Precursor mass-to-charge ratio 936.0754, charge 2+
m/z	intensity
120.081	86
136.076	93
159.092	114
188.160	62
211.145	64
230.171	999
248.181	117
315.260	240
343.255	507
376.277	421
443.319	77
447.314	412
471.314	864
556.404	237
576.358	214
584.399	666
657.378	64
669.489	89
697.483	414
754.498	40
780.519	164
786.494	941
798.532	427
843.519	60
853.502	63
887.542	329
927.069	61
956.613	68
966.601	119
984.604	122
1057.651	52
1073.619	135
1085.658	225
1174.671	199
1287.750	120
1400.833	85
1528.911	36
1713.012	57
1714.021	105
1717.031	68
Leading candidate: [TMT6plex]-LQLLTWTPLEAK[TMT6plex] [0.99]
Molecular formula: C83[13C]8H149N17[15N]2O22; Calculated monoisotopic mass: 1870.1334 Da; Error: +1.5 ppm; Matched intensity: 90%; Backbone bonds with an ion: 10 of 11; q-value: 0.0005; Protein: PAX3- and PAX7-binding protein 1 (PAXBP1, Q9Y5B6); Position in protein: 632-643; Measured neutral mass: 1870.136 Da; Residues whose order the peaks leave open: P8-L9
Peak assignments: 230.171 [cleaved tag], 786.494 [y(5)], 471.314 [b(2)], 584.399 [b(3)], 343.255 [b(1)], 798.532 [b(5)], 376.277 [y(1)], 697.483 [b(4)], 447.314 [y(2)], 887.542 [y(6)], 315.260 [a(1)], 556.404 [a(3)], 1085.658 [b(7)], 576.358 [y(3)], 1174.671 [y(8)], 780.519 [b(5)-H2O], 1073.619 [y(7)], 984.604 [b(6)], 1287.750 [y(9)], 966.601 [b(6)-H2O], 159.092 [imm(W)], 669.489 [a(4)], 1400.833 [y(10)], 443.319 [a(2)], 956.613 [a(6)], 211.145 [internal-PL], 927.069 [p-H2O^2]

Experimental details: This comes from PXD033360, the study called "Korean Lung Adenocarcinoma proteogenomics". The material is from Homo sapiens. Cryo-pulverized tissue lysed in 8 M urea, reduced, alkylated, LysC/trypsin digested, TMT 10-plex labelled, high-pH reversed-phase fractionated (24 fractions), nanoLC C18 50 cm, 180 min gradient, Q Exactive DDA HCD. Experimental condition: material: lung tissue; clinical group: never-smoker lung adenocarcinoma without EGFR or ALK alteration; extract: tryptic peptides, high-pH reversed-phase fraction, global proteome; fraction: 7. For digestion, trypsin was used. Fragmentation: HCD; instrument: Q Exactive.